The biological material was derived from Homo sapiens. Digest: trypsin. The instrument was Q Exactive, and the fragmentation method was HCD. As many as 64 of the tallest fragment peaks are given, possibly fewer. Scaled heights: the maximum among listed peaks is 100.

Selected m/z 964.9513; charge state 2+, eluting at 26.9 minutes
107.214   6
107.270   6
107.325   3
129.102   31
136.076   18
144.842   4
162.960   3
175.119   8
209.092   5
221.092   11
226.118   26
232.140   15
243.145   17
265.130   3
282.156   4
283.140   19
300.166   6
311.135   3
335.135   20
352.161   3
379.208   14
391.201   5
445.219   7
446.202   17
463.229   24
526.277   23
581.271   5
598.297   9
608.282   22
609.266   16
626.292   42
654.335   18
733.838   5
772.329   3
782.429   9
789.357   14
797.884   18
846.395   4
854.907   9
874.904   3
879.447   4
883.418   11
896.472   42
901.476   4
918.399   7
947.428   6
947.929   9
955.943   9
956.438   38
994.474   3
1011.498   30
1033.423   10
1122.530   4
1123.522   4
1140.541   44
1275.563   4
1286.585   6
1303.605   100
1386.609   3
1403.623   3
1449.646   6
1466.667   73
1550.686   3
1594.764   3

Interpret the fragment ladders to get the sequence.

From precursor m/z 964.9513 and charge 2+, the neutral mass comes to 1927.888 Da.

We read the y series from the C-terminus, starting from water plus a proton (19.018):
y1 175.119: +156.101 = R
y2 232.140: +57.021 = G
y3 379.208: +147.068 = F
y4 526.277: +147.069 = F
y5 654.335: +128.058 = Q
y6 782.429: +128.094 = K
y7 896.472: +114.043 = N
y8 1011.498: +115.026 = D
y9 1140.541: +129.043 = E
y10 1303.605: +163.064 = Y
y11 1466.667: +163.062 = Y
y12 1594.764: +128.097 = K
Step from the final y ion to the whole peptide (MH+): 334.13 = a stretch of undetermined residues

b ions: N-terminus first, starting mass one proton (1.007):
b2 221.092: +220.085 = maybe G + Y; order not shown
b3 335.135: +114.043 = N
b4 463.229: +128.094 = K
b5 626.292: +163.063 = Y
b6 789.357: +163.065 = Y
b7 918.399: +129.042 = E
b8 1033.423: +115.024 = D
b10 1275.563: +242.140 = maybe E + L/I, or K + N; order not shown
b11 1403.623: +128.060 = Q
b12 1550.686: +147.063 = F
What remains between the final b ion and the whole peptide (MH+, less water)? 360.20 = a stretch of undetermined residues

Together the steps give <220.085>NKYYEDNKQFFGR, with each open stretch written as its mass.

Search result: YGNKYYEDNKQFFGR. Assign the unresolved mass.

Gap 220.085 -> YG (220.085)
The peptide's calculated mass is 1927.885 Da.

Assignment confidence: 99%
Fragment annotation: y1 +R 175.12, y2 +G 232.14, y3 +F 379.21, y4 +F 526.28, y5 +Q 654.34, y6 +K 782.43, y7 +N 896.47, y8 +D 1011.50, y9 +E 1140.54, y10 +Y 1303.61, y11 +Y 1466.67, y11^2+ 733.84, y12 +K 1594.76, y12^2+ 797.88, y13^2+ +N 854.91, y14^2+ +G 883.42, b2 +YG 221.09, b3 +N 335.14, b4 +K 463.23, b5 +Y 626.29, b6 +Y 789.36, b7 +E 918.40, b8 +D 1033.42, b10 +NK 1275.56, b11 +Q 1403.62, b12 +F 1550.69, y7-NH3 879.45, y8-NH3 994.47, y9-H2O 1122.53, y9-NH3 1123.52, y10-NH3 1286.59, y11-NH3 1449.65, y13-NH3^2+ 846.40, y14-NH3^2+ 874.90, b4-H2O 445.22, b4-NH3 446.20, b5-H2O 608.28, b5-NH3 609.27, b6-NH3 772.33, a5 598.30, prec-H2O^2+ 955.94, prec-NH3^2+ 956.44, int(NK) 243.15, int(GNK) 300.17, Y immonium 136.08